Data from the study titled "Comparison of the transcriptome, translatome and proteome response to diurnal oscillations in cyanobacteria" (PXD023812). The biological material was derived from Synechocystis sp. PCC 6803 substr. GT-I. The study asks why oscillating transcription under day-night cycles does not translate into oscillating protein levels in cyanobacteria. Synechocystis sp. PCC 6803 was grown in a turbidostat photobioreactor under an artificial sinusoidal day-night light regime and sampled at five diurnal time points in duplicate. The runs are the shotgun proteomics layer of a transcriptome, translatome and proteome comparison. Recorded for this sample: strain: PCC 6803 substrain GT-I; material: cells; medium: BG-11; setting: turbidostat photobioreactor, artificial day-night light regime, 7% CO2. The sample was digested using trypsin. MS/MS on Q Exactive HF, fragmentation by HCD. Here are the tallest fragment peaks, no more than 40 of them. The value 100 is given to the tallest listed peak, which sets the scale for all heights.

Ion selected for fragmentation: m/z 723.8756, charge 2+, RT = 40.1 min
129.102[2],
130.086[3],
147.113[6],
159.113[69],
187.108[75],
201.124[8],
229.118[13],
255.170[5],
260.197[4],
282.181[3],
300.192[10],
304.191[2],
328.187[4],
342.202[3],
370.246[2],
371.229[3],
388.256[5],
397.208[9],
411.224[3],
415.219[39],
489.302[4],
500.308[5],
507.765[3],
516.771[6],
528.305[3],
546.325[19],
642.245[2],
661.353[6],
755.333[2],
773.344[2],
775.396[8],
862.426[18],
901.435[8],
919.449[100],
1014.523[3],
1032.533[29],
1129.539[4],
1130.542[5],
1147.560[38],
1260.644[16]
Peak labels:
y1 +K: 147.11
y2 +L: 260.20
y3 +Q: 388.26
y4 +T: 489.30
y5 +G: 546.33
y6 +D: 661.35
y7 +N: 775.40
y8 +S: 862.43
y9 +G: 919.45
y10 +I: 1032.53
y10++: 516.77
y11 +D: 1147.56
y12 +L: 1260.64
b2 +SV: 187.11
b3 +L: 300.19
b4 +D: 415.22
b5 +I: 528.31
b9: 901.44
y1-H2O: 129.10
y1-NH3: 130.09
y3-H2O: 370.25
y3-NH3: 371.23
y10-H2O: 1014.52
y10-H2O++: 507.77
y11-H2O: 1129.54
y11-NH3: 1130.54
b3-H2O: 282.18
b4-H2O: 397.21
a2: 159.11
a5: 500.31
internal-LD-CO: 201.12
internal-LD: 229.12
internal-VLD: 328.19
internal-LDI: 342.20
Candidate: SVLDIGSNDGTQLK
ID confidence: firm, 99%
Other candidates: none close
PTMs: none
Precursor mass error: +0.3 ppm
Intensity explained: 97%
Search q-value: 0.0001
Protein match: Slr1763 protein (slr1763, P73040)
Position in protein: 99-112